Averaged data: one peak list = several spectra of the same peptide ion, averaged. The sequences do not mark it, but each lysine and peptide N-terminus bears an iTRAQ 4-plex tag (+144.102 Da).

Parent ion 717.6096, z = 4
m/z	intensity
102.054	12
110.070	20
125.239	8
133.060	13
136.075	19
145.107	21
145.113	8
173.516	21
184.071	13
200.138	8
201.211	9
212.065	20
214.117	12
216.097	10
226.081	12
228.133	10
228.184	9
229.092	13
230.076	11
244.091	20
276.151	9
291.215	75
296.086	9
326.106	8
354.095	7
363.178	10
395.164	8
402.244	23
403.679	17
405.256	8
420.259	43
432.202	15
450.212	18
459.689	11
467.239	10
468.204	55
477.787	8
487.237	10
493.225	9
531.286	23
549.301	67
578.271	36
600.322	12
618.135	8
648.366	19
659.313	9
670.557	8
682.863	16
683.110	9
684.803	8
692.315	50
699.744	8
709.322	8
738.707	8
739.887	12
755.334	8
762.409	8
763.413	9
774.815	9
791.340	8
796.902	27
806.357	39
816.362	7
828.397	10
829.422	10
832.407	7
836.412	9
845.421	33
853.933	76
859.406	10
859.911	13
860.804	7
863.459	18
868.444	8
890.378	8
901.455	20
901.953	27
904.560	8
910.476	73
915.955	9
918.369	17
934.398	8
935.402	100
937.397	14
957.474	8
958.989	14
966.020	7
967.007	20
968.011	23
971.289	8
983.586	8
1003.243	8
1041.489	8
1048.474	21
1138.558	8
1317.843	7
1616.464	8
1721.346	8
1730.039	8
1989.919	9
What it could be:
* MSSQNNEIINNNKNDTNVEEK (99%)
Share of listed intensity explained: 58% | Order not shown by the fragments: K13-D15
What each peak is:
291.215	y1
420.259	y2
549.301	y3
648.366	y4
762.409	y5
863.459	y6
682.863	y9(2+)
739.887	y10(2+)
796.902	y11(2+)
853.933	y12(2+)
910.476	y13(2+)
967.007	y14(2+)
276.151	b1
363.178	b2
450.212	b3
578.271	b4
692.315	b5
806.357	b6
935.402	b7
1048.474	b8
402.244	y2-H2O
531.286	y3-H2O
901.455	y13-H2O(2+)
901.953	y13-NH3(2+)
432.202	b3-H2O
918.369	b7-NH3
200.138	int. IN-CO
214.117	int. NV
216.097	int. SQ
226.081	int. NE-H2O
228.133	int. IN
229.092	int. NN
230.076	int. ND
244.091	int. NE
102.054	Imm-E
145.107	cleaved tag

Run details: Organism(s): Plasmodium falciparum. The experiment used HCD for fragmentation.